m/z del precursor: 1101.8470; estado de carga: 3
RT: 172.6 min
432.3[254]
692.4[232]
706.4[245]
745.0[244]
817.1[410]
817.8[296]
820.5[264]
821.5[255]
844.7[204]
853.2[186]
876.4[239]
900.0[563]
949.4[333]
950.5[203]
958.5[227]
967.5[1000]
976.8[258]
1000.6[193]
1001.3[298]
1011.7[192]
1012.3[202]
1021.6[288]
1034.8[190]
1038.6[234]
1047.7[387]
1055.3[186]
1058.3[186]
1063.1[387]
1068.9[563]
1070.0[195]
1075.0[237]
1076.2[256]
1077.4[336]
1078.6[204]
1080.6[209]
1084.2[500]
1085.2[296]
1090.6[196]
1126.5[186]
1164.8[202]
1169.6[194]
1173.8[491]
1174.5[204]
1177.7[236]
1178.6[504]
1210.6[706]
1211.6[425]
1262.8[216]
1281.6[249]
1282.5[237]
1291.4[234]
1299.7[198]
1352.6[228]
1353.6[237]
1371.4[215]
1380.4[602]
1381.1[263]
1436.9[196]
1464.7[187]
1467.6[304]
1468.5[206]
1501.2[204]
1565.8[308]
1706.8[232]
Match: (+229.16)-FTLDC(+47.98)THPVEDGIMDAANFEQFLQER
Match probability: 85%
Modifications: a TMT 6/10/11-plex tag on the N-terminus and trioxidation on C5 | Chemical formula: C140[13C]4H216N35[15N]O49S2 | Theoretical neutral mass: 3302.5063 Da | Matched intensity: 45% | Protein match: Large ribosomal subunit protein eL22 (RPL22, P35268) | Position in protein: 21-46 | Species: Homo sapiens | Residues the ladder does not order: F1-D4, C5-T6, H7-I13, N18-F19, Q24-R26
Peaks accounted for: 432.3 = y3; 692.4 = y5; 706.4 = b4; 820.5 = y6; 844.7 = b13-H2O++; 853.2 = b13++; 949.4 = y7; 950.5 = y7 iso1; 958.5 = b6; 967.5 = b15-H2O++; 976.8 = b15++ or y25+++; 1012.3 = b16++; 1038.6 = b17-H2O++; 1047.7 = b17++; 1173.8 = y20++; 1210.6 = y9; 1211.6 = y9 iso1; 1281.6 = y10; 1282.5 = y10 iso1; 1299.7 = y22++; 1352.6 = y11; 1353.6 = y11 iso1; 1380.4 = b22++; 1436.9 = b23++; 1467.6 = y12; 1468.5 = y12 iso1

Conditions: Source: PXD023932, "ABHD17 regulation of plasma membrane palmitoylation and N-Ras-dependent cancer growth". Organism: Homo sapiens. Experimental condition: strain: OCI-AML3; material: cells. Protein cleavage by trypsin. Fragmented by CID. The fragment scans are low resolution (about ±0.5 m/z).